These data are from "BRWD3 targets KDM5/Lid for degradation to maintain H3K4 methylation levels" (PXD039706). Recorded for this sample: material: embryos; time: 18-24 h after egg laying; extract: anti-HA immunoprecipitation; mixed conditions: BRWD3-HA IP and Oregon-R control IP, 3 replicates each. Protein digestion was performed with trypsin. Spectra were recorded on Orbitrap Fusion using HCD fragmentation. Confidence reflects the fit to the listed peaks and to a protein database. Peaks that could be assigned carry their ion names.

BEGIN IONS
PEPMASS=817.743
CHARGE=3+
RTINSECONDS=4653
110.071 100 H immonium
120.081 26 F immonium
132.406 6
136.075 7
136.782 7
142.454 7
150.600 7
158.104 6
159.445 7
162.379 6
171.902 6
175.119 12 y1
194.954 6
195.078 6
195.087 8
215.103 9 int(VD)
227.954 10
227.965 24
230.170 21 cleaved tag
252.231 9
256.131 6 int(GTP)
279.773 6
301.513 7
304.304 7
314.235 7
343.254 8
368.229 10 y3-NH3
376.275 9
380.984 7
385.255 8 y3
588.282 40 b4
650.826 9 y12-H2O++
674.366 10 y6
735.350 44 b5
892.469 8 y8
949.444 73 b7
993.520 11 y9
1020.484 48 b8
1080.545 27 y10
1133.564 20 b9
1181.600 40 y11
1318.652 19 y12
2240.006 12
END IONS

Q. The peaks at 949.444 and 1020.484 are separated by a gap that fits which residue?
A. The spacing comes out at 71.040. That corresponds to alanine (A), residue mass 71.037.

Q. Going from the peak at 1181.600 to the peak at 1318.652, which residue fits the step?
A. The gap comes to 137.052. The residue that fits is histidine (H), residue mass 137.059.

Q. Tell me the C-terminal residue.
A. That is arginine (R).

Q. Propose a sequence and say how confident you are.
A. (tmt)-GDADFVDAIHTSTFAMGTPIR
Confidence: confident, 99%